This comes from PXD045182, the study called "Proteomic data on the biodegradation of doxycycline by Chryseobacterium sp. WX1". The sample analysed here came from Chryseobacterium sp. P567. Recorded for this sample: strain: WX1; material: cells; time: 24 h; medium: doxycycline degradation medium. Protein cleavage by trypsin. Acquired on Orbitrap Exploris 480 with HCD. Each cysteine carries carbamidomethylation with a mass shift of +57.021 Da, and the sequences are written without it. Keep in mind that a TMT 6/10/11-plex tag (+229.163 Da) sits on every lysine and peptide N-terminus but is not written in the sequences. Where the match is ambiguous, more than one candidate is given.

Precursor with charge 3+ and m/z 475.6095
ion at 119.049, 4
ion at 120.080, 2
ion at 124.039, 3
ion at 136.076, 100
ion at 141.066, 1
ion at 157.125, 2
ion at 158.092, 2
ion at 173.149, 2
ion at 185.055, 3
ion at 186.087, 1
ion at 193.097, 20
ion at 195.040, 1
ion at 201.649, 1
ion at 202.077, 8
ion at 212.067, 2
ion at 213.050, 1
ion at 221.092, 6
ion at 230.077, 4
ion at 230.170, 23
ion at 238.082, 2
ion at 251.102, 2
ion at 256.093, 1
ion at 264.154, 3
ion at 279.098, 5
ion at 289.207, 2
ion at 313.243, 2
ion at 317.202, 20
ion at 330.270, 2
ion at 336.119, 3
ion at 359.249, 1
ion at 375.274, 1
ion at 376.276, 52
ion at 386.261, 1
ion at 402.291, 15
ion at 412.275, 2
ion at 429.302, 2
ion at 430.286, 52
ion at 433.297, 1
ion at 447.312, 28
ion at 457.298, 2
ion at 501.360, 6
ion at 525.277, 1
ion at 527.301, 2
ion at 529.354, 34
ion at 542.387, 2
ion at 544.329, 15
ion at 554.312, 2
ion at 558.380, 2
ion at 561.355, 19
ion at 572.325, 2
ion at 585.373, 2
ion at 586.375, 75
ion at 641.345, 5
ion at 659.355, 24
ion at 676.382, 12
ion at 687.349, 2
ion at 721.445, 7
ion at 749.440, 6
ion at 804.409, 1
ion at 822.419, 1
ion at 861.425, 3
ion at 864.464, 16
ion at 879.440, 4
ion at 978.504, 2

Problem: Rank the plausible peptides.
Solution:
- SIVGYDNAK [99%]

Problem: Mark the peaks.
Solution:
m/z 376.276: y1
m/z 447.312: y2
m/z 561.355: y3
m/z 676.382: y4
m/z 317.202: b1
m/z 430.286: b2
m/z 529.354: b3
m/z 586.375: b4
m/z 749.440: b5
m/z 864.464: b6
m/z 978.504: b7
m/z 359.249: y1-17
m/z 429.302: y2-18
m/z 544.329: y3-17
m/z 659.355: y4-17
m/z 822.419: y5-17
m/z 879.440: y6-17
m/z 412.275: b2-18
m/z 289.207: a1
m/z 402.291: a2
m/z 501.360: a3
m/z 558.380: a4
m/z 721.445: a5
m/z 158.092: internal NA-28
m/z 186.087: internal NA
m/z 193.097: internal GY-28
m/z 221.092: internal GY
m/z 230.077: internal DN
m/z 251.102: internal YD-28
m/z 279.098: internal YD
m/z 336.119: internal GYD
m/z 136.076: immonium Y
m/z 230.170: whole tag